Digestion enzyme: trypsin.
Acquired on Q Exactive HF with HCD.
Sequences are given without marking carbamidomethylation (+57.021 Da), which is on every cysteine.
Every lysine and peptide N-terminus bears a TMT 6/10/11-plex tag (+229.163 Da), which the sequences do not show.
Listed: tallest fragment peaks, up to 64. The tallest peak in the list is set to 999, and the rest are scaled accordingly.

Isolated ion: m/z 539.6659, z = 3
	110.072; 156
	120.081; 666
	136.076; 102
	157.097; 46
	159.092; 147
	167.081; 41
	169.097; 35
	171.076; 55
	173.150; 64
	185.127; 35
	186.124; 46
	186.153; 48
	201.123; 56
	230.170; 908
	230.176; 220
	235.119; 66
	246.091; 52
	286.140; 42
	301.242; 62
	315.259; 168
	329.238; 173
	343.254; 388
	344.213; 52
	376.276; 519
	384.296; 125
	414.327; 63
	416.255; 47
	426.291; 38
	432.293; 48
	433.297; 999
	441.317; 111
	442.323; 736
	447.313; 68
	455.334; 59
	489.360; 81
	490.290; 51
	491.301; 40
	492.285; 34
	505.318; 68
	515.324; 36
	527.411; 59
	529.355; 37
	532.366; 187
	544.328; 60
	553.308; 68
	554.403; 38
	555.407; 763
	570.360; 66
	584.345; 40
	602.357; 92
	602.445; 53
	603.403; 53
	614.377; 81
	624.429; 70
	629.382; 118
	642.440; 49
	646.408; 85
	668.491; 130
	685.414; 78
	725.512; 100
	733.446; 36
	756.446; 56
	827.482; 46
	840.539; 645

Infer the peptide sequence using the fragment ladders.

Since the precursor at m/z 539.6659 has charge 3+, its neutral mass is 1615.976 Da.

Series: y; read from: C-terminus; start: water plus a proton (19.018):
y1 376.276: +357.258 = K(+229.16)
y2 433.297: +57.021 = G
y3 532.366: +99.069 = V
y4 646.408: +114.042 = N
From the last y ion to the whole peptide (MH+): 970.58 = an unassigned stretch

b ions read from the N-terminal end; the starting point is a proton (1.007):
b1 343.254: +342.247 = L/I with the terminal +229.16
b2 442.323: +99.069 = V
b3 555.407: +113.084 = L/I
b4 668.491: +113.084 = L/I
b5 725.512: +57.021 = G
b6 840.539: +115.027 = D

From b 840.539, y 646.408 and the neutral mass: 131.04 = M

The peptide assignment is IVLLGDMNVGK, for which the calculated mass is 1615.974 Da. The ladders do not distinguish L from I.

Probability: 99%
Assignments:
* 376.276 = y1
* 433.297 = y2
* 532.366 = y3
* 646.408 = y4
* 343.254 = b1
* 442.323 = b2
* 555.407 = b3
* 668.491 = b4
* 725.512 = b5
* 840.539 = b6
* 629.382 = y4-NH3
* 315.259 = a1
* 414.327 = a2
* 527.411 = a3
* 157.097 = int VG
* 246.091 = int MN
* 286.140 = int LGD
* 230.170 = cleaved tag